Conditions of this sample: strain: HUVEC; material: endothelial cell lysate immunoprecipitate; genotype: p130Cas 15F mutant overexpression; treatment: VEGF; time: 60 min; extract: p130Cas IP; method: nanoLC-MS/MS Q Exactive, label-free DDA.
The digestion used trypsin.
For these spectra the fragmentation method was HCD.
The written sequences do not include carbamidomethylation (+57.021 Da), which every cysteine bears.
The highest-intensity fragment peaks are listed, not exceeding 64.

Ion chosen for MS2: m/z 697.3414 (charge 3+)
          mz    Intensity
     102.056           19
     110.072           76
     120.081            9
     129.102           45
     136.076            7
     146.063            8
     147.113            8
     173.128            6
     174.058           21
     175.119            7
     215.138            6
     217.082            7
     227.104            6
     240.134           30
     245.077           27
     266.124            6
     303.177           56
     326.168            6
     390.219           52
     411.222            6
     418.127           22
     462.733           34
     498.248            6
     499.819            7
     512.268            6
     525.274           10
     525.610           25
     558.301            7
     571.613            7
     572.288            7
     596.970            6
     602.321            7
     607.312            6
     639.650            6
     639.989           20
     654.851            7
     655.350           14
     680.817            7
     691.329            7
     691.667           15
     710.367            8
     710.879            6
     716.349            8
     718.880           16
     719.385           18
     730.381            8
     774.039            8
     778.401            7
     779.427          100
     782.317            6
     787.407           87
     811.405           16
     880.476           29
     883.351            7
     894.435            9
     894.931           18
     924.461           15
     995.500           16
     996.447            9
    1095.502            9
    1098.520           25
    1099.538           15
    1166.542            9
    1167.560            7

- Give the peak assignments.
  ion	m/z
y1	175.119
y3	303.177
y6	602.321
y7	730.381
y8	787.407
y9	924.461
y9++	462.733
y10	995.500
y10++	498.248
y13++	654.851
y14++	718.880
y16+++	558.301
y18+++	639.650
b1	174.058
b3	418.127
b6	782.317
b7	883.351
b8	996.447
b9	1095.502
b10	1166.542
b12++	680.817
b16++	894.435
y14-NH3++	710.367
y15-H2O++	778.401
a1	146.063
prec-H2O+++	691.329
prec-NH3+++	691.667
int. TL	215.138
int. ED-CO	217.082
int. ED	245.077
int. HQ	266.124
E immonium	102.056
H immonium	110.072
y14++ isotope	719.385
b16++ isotope	894.931

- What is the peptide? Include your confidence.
  (+42.01)-MEDVHQTLVAHGQALDAGR - 99%